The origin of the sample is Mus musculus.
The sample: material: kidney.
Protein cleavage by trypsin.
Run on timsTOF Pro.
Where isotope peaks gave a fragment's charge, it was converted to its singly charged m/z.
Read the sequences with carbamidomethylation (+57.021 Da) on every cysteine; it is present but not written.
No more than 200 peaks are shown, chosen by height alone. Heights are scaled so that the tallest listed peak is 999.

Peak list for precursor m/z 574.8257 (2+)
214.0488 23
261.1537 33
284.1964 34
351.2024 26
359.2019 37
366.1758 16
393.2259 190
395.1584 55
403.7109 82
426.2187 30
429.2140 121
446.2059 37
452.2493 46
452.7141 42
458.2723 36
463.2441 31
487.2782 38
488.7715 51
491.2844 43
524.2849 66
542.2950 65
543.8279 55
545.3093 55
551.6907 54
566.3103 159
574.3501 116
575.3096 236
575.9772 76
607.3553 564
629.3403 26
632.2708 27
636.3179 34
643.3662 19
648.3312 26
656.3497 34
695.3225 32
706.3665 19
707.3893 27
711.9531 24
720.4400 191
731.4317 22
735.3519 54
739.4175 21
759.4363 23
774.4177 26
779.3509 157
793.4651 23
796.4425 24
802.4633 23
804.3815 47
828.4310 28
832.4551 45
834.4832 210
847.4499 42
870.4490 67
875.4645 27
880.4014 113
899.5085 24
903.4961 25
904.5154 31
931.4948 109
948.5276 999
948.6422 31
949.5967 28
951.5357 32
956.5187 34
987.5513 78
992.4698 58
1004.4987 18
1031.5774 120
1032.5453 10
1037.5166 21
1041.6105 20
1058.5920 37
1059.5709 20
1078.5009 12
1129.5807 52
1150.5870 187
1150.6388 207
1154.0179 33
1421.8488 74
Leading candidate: TVNNLK(hib)FAR, probability 0.90
Modified residues: hydroxyisobutyrylation on K6
Formula: C51H85N15O15
Share of listed intensity explained: 46%
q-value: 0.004
Source protein: Hydroxyacylglutathione hydrolase, mitochondrial (Hagh, Q99KB8)
Protein positions: 225-233
Species: Mus musculus
Observed mass: 1147.637 Da
Order not fixed by the main ion series: T1-V2, A8-R9
Peak assignments:
mz,ion
393.2259,y3
607.3553,y4
720.4400,y5
834.4832,y6
948.5276,y7
429.2140,b4
542.2950,b5
903.4961,b7
452.2493,b7^2+
931.4948,y7-NH3
524.2849,b5-H2O
956.5187,b8-H2O
566.3103,precursor-NH3^2+